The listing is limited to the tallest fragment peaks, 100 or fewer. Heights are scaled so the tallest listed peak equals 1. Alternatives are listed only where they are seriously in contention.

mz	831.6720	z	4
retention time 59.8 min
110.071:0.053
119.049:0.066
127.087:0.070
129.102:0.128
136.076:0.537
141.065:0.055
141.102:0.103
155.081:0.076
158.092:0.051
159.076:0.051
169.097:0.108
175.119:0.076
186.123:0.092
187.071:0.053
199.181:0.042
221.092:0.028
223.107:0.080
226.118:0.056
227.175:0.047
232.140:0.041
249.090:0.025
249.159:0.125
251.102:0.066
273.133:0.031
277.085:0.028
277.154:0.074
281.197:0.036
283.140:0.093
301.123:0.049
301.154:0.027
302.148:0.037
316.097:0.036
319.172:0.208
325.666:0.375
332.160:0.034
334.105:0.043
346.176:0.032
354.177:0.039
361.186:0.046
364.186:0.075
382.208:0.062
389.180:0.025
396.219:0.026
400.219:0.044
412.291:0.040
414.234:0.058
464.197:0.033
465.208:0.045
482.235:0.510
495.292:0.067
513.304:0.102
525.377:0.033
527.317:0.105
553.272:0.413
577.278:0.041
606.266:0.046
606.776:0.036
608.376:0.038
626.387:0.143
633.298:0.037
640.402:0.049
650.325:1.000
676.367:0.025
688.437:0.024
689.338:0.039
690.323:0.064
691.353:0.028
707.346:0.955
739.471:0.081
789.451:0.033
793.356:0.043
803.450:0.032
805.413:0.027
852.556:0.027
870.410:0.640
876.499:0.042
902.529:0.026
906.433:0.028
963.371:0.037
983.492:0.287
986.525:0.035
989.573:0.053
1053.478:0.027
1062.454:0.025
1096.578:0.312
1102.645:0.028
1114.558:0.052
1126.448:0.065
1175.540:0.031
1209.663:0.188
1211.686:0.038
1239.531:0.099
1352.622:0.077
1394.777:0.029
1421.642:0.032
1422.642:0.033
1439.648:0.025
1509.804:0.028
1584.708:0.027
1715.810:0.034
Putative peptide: GEM(+15.99)TDLYHYIISYIVDGKIIIYGPAYSGR - 0.99
Chemical formula: C154H231N35O45S
Theoretical neutral mass: 3322.6584 Da
Precursor mass error: +0.1 ppm
Explained intensity: 81%
Protein's organism: Homo sapiens
Observed mass: 3322.659 Da
What each peak is: imm. H (110.071) | GP-28 internal (127.087) | imm. Y (136.076) | PA-28 internal (141.102) | GP internal (155.081) | y1-17 (158.092) | a2 (159.076) | PA internal (169.097) | y1 (175.119) | GK internal (186.123) | b2 (187.071) | II-28 internal (199.181) | YG internal (221.092) | SY-28 internal (223.107) | GPA internal (226.118) | II internal (227.175) | y2 (232.140) | M(+15.99)T internal (249.090) | LY-28 internal (249.159) | SY internal (251.102) | EM(+15.99) internal (277.085) | LY internal (277.154) | y3-17 (302.148) | b3-18 (316.097) | y3 (319.172) | y6^2 (325.666) | PAY internal (332.160) | b3 (334.105) | ISY-18 internal (346.176) | y7^2 (354.177) | ISY internal (364.186) | YGPA internal (389.180) | VDGK internal (400.219) | GKII internal (412.291) | DGKI internal (414.234) | y4-17 (465.208) | y4 (482.235) | y5 (553.272) | LYHY internal (577.278) | y6-17 (633.298) | y6 (650.325) | y7-18 (689.338) | y7-17 (690.323) | y7 (707.346) | y8 (870.410) | y9 (983.492) | y18^2 (986.525) | b9-64 (1062.454) | y10 (1096.578) | b19^2 (1114.558) | b9 (1126.448) | b10-64 (1175.540) | y11 (1209.663) | b10 (1239.531) | b11 (1352.622) | y13 (1394.777) | b12-18 (1421.642) | b12-18 13C (1422.642) | b12 (1439.648) | y14 (1509.804) | b13-18 (1584.708) | b14 (1715.810)

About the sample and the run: Taxon: Homo sapiens. The peptides result from digestion with trypsin. Fragmentation was carried out by HCD.